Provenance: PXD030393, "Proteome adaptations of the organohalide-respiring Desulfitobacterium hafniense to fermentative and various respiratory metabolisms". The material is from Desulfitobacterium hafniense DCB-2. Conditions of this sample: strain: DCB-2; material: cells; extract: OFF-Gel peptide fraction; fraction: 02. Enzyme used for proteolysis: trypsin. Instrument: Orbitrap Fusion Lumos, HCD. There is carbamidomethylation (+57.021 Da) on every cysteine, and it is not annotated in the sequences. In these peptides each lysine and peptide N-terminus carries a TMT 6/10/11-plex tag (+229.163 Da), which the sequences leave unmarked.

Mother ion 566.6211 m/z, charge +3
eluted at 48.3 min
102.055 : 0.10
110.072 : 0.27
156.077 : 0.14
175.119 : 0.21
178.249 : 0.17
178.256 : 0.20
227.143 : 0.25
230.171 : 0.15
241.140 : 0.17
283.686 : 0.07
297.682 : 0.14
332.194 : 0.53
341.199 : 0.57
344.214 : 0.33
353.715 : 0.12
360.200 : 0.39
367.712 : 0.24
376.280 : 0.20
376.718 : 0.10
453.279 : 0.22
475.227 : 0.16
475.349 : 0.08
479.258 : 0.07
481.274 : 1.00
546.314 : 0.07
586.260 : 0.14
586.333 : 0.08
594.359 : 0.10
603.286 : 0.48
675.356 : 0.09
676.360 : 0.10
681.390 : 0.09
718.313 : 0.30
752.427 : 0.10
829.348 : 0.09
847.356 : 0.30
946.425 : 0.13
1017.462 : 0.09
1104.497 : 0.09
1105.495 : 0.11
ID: NHLSAVEDQDANR [0.99]
Modifications: only the fixed ones
Elemental formula: C66[13C]4H113N22[15N]O26
Theoretical neutral mass: 1696.8332 Da
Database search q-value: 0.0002
Protein: Translation initiation factor IF-2 (infB, Q24UI6)
Species: Desulfitobacterium hafniense
Order not shown by the fragments: A11-N12
Fragment annotation: 102.055 -> Imm-E, 110.072 -> Imm-H, 175.119 -> y1+, 230.171 -> cleaved tag, 241.140 -> b2++, 297.682 -> b3++, 332.194 -> b4-H2O++, 341.199 -> b4++, 344.214 -> b1+, 360.200 -> y3+, 367.712 -> b5-H2O++, 376.718 -> b5++, 453.279 -> a2+, 475.227 -> y4+, 481.274 -> b2+, 586.260 -> y5-NH3+, 594.359 -> b3+, 603.286 -> y5+, 681.390 -> b4+, 718.313 -> y6+, 752.427 -> b5+, 829.348 -> y7-H2O+, 847.356 -> y7+, 946.425 -> y8+, 1017.462 -> y9+, 1104.497 -> y10+, 1105.495 -> y10+ isotope